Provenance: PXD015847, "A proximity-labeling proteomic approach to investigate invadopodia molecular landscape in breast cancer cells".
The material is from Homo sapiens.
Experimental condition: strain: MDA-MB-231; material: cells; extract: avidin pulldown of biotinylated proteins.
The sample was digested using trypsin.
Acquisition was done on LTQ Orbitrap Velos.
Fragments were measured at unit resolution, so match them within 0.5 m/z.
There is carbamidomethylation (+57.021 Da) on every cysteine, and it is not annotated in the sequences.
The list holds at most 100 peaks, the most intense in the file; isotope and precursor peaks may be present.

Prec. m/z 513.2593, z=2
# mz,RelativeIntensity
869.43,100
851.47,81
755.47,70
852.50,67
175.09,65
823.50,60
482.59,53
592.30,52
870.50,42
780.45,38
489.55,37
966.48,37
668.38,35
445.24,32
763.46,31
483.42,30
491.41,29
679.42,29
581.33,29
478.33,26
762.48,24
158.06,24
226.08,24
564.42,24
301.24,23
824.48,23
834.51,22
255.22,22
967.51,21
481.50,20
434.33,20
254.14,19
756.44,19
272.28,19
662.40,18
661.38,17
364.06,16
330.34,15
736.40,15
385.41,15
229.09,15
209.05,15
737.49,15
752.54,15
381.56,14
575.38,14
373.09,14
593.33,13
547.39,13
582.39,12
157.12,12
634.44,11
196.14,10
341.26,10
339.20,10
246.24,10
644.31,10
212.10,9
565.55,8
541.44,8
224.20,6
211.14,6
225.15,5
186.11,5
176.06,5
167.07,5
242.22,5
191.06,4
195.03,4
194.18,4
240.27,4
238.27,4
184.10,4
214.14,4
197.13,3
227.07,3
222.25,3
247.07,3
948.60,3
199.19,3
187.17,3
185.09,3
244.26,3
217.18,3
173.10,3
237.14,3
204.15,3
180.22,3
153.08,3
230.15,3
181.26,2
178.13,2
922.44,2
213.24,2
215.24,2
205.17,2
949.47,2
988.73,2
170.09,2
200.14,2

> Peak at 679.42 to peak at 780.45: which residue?
The gap is 101.03, which matches threonine (T), residue mass 101.05.

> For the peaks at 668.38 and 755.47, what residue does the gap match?
The gap amounts to 87.09; the matching residue is serine (S) at residue mass 87.03.

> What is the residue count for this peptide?
Peptide length = 9 residues.

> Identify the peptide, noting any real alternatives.
RNSSFSTAR (confidence 99%)

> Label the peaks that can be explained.
y1-18 (157.12) | y1 (175.09) | y2 (246.24) | b2-17 (254.14) | b3-17 (341.26) | y4 (434.33) | b4 (445.24) | b5-17 (575.38) | y5 (581.33) | y5+i (582.39) | b5 (592.30) | b5+i (593.33) | b6-18 (661.38) | b6-17 (662.40) | y6 (668.38) | b6 (679.42) | y7 (755.47) | y7+i (756.44) | b7-18 (762.48) | b7 (780.45) | b8 (851.47) | y8 (869.43) | y8+i (870.50)

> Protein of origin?
SH3 and PX domain-containing protein 2A (SH3PXD2A, Q5TCZ1), residues 1014 to 1022.

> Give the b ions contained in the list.
b4, b5, b6, b7 and b8.

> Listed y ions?
y1, y2, y4, y5, y6, y7 and y8.